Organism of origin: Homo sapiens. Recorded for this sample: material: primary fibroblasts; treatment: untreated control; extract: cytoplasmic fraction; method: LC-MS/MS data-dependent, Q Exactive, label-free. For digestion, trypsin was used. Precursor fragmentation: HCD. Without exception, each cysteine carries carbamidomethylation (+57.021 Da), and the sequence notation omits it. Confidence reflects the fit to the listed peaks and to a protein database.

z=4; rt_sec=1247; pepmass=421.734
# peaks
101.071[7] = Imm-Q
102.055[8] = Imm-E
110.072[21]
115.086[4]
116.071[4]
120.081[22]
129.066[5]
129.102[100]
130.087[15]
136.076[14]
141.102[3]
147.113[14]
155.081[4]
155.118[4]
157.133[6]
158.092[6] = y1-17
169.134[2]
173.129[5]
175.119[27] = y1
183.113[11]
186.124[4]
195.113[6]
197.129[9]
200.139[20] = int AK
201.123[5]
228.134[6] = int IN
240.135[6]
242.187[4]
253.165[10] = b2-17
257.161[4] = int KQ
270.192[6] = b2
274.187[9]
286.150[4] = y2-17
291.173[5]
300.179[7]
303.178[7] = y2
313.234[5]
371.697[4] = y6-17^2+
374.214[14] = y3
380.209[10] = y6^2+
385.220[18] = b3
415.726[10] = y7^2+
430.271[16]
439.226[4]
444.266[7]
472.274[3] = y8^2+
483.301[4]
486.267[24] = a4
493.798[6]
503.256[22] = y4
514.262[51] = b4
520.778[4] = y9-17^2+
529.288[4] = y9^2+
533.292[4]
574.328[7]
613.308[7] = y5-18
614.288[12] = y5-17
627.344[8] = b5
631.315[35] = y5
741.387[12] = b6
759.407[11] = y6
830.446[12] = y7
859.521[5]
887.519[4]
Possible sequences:
#1 LRDEINLAKQEAQR [99%]
PTMs: none; Elemental formula: C70H122N24O24; Calculated monoisotopic mass: 1682.9064 Da; Bond coverage: 12 of 13; Protein's organism: Homo sapiens; Order not shown by the fragments: L1-R2